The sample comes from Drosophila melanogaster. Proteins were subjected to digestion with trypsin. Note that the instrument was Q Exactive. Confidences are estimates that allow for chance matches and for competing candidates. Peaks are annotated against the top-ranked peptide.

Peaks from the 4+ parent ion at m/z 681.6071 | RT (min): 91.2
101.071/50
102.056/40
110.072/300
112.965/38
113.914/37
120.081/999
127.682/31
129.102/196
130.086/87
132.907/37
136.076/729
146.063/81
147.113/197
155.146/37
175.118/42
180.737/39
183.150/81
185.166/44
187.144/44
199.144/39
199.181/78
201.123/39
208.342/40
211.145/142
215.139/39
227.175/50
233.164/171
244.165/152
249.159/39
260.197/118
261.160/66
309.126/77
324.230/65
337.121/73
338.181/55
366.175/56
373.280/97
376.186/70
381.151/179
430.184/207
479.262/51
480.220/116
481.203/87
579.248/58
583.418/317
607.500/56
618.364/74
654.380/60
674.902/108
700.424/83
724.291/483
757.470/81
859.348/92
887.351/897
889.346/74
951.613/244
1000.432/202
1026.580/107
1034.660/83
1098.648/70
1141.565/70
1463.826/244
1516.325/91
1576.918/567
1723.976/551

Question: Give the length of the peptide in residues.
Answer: Residues: 23.

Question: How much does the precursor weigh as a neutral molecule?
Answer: (m/z − 1.00728) × 4 = 2722.399 Da.

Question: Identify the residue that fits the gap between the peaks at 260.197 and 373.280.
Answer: The two peaks differ by 113.083; this matches leucine or isoleucine (L/I), residue mass 113.084.

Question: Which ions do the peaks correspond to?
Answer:
- y1 +K, 147.113
- y2 +L, 260.197
- y3 +L, 373.280
- y3(2+), 187.144
- y5 +PI, 583.418
- y9, 951.613
- y10 +M(ox), 1098.648
- y11(2+) +H, 618.364
- y12(2+) +L, 674.902
- y13 +D, 1463.826
- y14 +I, 1576.918
- y15 +F, 1723.976
- b3 +DQH, 381.151
- b4 +V, 480.220
- b6 +ED, 724.291
- b7 +Y, 887.351
- b8 +L, 1000.432
- y1-18, 129.102
- y1-17, 130.086
- y10-64, 1034.660
- int LP-28, 183.150
- int IL-28, 199.181
- int LP, 211.145
- int TL, 215.139
- int IL, 227.175
- int LF-28, 233.164
- int LF, 261.160
- int LPI, 324.230
- int HVE, 366.175
- int FID, 376.186
- int IDLH, 479.262
- int HVED, 481.203
- Imm-Q, 101.071
- Imm-E, 102.056
- Imm-H, 110.072
- Imm-F, 120.081
- Imm-Y, 136.076

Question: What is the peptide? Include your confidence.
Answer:
#1 DQHVEDYLFIDLHM(ox)GPTLPILLK (99%)

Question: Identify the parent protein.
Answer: Uncharacterized protein, isoform B (Dmel\CG15824, Q9VPV1), residues 1930 to 1952; it is shared, with other genes numbering 1.

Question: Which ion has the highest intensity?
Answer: It is Imm-F at m/z 120.081: the immonium ion of phenylalanine.

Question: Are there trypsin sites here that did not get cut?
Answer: No.